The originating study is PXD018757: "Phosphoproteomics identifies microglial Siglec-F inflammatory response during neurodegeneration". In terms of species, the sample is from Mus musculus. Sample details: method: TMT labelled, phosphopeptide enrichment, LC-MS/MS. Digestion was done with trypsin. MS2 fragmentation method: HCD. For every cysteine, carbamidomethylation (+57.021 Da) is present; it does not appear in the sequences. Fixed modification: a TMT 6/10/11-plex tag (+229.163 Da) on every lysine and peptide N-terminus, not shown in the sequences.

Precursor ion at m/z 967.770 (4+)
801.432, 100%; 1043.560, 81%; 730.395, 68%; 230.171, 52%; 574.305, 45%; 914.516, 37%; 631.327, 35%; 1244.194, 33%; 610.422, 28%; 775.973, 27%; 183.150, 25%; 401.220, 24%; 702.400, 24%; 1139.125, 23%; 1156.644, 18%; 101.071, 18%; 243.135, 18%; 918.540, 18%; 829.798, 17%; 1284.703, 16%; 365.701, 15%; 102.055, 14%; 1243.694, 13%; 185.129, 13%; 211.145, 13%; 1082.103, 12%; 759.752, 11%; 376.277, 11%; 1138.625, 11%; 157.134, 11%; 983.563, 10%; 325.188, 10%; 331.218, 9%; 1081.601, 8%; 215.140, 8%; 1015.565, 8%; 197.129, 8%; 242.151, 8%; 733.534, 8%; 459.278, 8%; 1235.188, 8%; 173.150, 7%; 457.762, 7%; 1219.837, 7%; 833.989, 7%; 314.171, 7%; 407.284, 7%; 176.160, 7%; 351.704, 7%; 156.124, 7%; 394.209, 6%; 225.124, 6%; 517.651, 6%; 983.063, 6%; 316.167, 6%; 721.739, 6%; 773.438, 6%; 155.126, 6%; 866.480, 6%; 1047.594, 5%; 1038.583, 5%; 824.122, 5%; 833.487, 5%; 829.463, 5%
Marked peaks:
376.277: y1
733.534: y2
1219.837: y4
610.422: y4++
407.284: y4+++
775.973: y7++
517.651: y7+++
833.487: y8++
918.540: y10++
983.063: y11++
331.218: b1
459.278: b2
574.305: b3
631.327: b4
730.395: b5
801.432: b6
914.516: b7
1043.560: b8
1156.644: b9
1284.703: b10
1038.583: y12-NH3++
1081.601: y13-H3PO4++
1243.694: y16-H3PO4++
1138.625: b9-H2O
702.400: a5
773.438: a6
1015.565: a8
157.134: internal AL-CO
183.150: internal PL-CO
185.129: internal AL
211.145: internal PL
215.140: internal LE-CO
225.124: internal LE-H2O
242.151: internal IQ
243.135: internal LE
314.171: internal ALE
325.188: internal PLN
101.071: Q immonium
102.055: E immonium
230.171: cleaved tag
833.989: y8++ 13C
983.563: y11++ 13C
1082.103: y13-H3PO4++ 13C
1244.194: y16-H3PO4++ 13C
Peptide call: TQDGVALEIQPLNS(ph)QEGLDSEDKEKK, 0.99
PTMs: phosphorylation on S14; Formula: C152[13C]16H280N37[15N]4O59P; Calculated monoisotopic mass: 3867.0326 Da; Backbone bonds with an ion: 17 of 25; From protein: Plasma membrane calcium-transporting ATPase 4 (Atp2b4, Q6Q477); Location: 316-341; Taxon: Mus musculus; Neutral mass: 3867.051 Da; Residues the ladder does not order: P11-Q15, G17-L18, S20-D22, K23-E24